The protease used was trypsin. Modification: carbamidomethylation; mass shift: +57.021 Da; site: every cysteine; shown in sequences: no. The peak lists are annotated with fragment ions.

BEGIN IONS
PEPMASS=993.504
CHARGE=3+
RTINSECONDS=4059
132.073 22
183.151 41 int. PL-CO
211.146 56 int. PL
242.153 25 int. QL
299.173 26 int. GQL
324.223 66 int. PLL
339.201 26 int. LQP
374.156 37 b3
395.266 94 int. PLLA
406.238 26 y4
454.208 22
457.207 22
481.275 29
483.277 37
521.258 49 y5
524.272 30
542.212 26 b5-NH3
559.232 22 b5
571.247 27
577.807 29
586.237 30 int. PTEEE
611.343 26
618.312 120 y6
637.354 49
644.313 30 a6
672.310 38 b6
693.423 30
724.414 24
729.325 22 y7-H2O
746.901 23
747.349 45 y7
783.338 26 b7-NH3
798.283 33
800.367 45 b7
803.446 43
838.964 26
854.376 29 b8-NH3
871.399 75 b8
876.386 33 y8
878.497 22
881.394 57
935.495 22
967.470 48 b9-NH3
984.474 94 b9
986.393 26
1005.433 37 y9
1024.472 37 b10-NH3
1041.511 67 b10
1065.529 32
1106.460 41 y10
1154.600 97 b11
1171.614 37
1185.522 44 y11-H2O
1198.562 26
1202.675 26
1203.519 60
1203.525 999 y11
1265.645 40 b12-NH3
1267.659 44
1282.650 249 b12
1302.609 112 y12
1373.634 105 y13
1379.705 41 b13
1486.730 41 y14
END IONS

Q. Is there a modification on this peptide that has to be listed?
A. No modifications to list.

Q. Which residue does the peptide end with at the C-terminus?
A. K (lysine).

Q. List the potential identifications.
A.
1. NCVGQLQALGLQPLLAVPTEEEPDSTAK (prob. 0.99)

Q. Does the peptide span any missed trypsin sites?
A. None were missed.

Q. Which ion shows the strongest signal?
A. m/z 1203.525 is identified as y11, representing the last 11 residues (PTEEEPDSTAK), charge 1+.

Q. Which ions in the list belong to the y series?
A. y4, y5, y6, y7, y8, y9, y10, y11, y12, y13 and y14.

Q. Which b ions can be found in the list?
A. b3, b5, b6, b7, b8, b9, b10, b11, b12 and b13.